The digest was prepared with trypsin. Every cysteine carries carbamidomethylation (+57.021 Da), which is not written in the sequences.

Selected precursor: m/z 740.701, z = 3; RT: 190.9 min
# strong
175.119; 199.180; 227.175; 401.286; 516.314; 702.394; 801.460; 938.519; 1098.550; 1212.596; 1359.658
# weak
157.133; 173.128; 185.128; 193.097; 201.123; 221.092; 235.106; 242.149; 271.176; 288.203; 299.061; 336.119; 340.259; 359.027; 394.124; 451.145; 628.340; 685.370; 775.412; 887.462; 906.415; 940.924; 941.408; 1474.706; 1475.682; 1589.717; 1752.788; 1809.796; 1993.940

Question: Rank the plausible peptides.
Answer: LLLAGYDDFNCHVWDLLR
Assignment confidence: 0.99

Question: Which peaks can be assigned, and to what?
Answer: internal LA-CO = 157.133; y1 = 175.119; internal LA = 185.128; internal GY-CO = 193.097; a2 = 199.180; internal GY = 221.092; b2 = 227.175; internal LAG = 242.149; y2-NH3 = 271.176; y2 = 288.203; internal GYD = 336.119; b3 = 340.259; internal YDD = 394.124; y3 = 401.286; internal GYDD = 451.145; y4 = 516.314; y5-NH3 = 685.370; y5 = 702.394; y6 = 801.460; y7 = 938.519; y15++ = 940.924; y8 = 1098.550; y9 = 1212.596; y10 = 1359.658; y12 = 1589.717; y13 = 1752.788; y14 = 1809.796; y16 = 1993.940